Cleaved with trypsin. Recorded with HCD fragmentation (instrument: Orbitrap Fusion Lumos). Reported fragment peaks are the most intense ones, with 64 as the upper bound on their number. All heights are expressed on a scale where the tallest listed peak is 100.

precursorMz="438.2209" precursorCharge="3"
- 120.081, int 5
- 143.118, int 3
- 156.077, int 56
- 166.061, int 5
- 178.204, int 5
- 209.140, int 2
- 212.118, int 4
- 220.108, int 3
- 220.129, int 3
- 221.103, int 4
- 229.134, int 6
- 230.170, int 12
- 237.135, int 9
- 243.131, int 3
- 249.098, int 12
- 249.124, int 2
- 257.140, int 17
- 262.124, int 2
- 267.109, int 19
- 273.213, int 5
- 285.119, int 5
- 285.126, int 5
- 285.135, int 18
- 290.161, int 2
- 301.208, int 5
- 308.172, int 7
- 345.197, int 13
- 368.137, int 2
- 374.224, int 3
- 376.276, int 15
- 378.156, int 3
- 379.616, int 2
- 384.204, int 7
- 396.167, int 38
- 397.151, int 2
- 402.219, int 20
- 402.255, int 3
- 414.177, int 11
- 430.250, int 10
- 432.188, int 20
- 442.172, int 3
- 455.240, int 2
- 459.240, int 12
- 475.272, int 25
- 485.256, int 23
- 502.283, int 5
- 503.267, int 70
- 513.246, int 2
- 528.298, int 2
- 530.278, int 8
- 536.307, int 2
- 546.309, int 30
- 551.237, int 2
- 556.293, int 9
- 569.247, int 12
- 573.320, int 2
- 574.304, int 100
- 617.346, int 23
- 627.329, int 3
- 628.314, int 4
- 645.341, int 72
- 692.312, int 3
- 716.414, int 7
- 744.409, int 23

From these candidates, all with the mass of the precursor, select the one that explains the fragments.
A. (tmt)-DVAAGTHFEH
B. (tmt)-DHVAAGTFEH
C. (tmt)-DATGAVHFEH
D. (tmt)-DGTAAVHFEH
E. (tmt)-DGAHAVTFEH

(tmt)-DGTAAVHFEH, labeled D. b and y ions that find a matching peak: 7 for A, 4 for B, 9 for C, 11 for D and 5 for E.

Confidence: 99%
Peak assignments:
| m/z | ion |
|---|---|
| 156.077 | y_1 |
| 285.119 | y_2 |
| 432.188 | y_3 |
| 569.247 | y_4 |
| 285.126 | y_4^2 |
| 345.197 | b_1 |
| 402.219 | b_2 |
| 503.267 | b_3 |
| 574.304 | b_4 |
| 645.341 | b_5 |
| 744.409 | b_6 |
| 267.109 | y_2-H2O |
| 414.177 | y_3-H2O |
| 551.237 | y_4-H2O |
| 384.204 | b_2-H2O |
| 485.256 | b_3-H2O |
| 556.293 | b_4-H2O |
| 627.329 | b_5-H2O |
| 374.224 | a_2 |
| 475.272 | a_3 |
| 546.309 | a_4 |
| 617.346 | a_5 |
| 716.414 | a_6 |
| 209.140 | internal-VH-CO |
| 237.135 | internal-VH |
| 257.140 | internal-HF-CO |
| 285.135 | internal-HF |
| 308.172 | internal-AVH |
| 455.240 | internal-AVHF |
| 513.246 | internal-VHFE |
| 120.081 | imm. F |
| 230.170 | whole tag |